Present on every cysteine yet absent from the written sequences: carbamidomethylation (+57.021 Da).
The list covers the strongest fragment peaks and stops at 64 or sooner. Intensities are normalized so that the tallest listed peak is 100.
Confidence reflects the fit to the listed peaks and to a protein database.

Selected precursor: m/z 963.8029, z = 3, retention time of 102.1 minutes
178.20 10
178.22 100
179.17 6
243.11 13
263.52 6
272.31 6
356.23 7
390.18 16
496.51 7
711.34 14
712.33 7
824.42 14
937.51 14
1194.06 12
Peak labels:
y7 711.34
y8 824.42
y9 937.51
y20^2+ 1194.06
b2 243.11
b3 390.18
Top hit: NQFIPCMDK(+114.04)LFDESILIGSGYTAR, probability 0.90
Calculated mass: 2888.3837 Da
Explained intensity: 36%
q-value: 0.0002
Protein match: Transformation/transcription domain-associated protein (TRRAP, Q9Y4A5)
Order taken from the database: N1-Q2, P5-I15, G18-R24

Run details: The material is from Homo sapiens. Experimental condition: strain: HEK293T; material: cells; genotype: mysterin RZ finger mutant (H4509A) overexpression; extract: K-ε-GG ubiquitin remnant peptide enrichment. Proteolysis was carried out with trypsin. Peptides were fragmented with HCD and the spectra were recorded on Orbitrap Fusion Lumos.